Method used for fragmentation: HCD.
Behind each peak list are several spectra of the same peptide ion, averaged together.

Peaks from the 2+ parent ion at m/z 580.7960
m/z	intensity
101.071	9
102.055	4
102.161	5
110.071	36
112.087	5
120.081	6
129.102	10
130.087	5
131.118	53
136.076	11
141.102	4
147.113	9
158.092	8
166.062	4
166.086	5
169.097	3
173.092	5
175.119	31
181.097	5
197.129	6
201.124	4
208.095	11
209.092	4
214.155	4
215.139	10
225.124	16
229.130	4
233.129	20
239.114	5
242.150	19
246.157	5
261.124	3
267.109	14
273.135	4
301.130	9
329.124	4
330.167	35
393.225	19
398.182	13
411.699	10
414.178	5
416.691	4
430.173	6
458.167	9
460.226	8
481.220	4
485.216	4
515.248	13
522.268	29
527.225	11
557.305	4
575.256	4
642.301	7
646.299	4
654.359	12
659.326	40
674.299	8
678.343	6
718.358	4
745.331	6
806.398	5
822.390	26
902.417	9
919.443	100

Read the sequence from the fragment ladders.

Precursor m/z = 580.7960, charge = 2+, neutral mass = 1159.577 Da.

y ladder, starting at 19.018 for water plus a proton, read from the C-terminus:
y1 175.119: +156.101 = R
y2 246.157: +71.038 = A
y3 393.225: +147.068 = F
y4 522.268: +129.043 = E
y5 659.326: +137.058 = H
y6 822.390: +163.064 = Y
y7 919.443: +97.053 = P
The whole peptide (MH+) lies 241.14 above the last y ion, matching maybe L/I + Q; order not shown

From these steps alone: <241.14>PYHEFAR.

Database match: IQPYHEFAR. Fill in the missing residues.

IQ weighs 241.143, for the gap of 241.14.
The peptide's calculated mass is 1159.577 Da.

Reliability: near certain
Ions assigned: 101.071 Q immonium, 102.055 E immonium, 110.071 H immonium, 112.087 R-NH3 immonium, 120.081 F immonium, 136.076 Y immonium, 158.092 y1-NH3, 175.119 y1, 214.155 a2, 225.124 b2-NH3, 229.130 y2-NH3, 233.129 PY-CO internal, 239.114 HE-CO internal, 242.150 b2, 246.157 y2, 261.124 PY internal, 267.109 HE internal, 273.135 YH-CO internal, 301.130 YH internal, 330.167 y5++, 393.225 y3, 398.182 PYH internal, 411.699 y6++, 414.178 HEF internal, 430.173 YHE internal, 460.226 y7++, 485.216 HEFA internal, 515.248 y8-H2O++, 522.268 y4, 527.225 PYHE internal, 642.301 y5-NH3, 659.326 y5, 674.299 PYHEF internal, 745.331 PYHEFA internal, 822.390 y6, 902.417 y7-NH3, 919.443 y7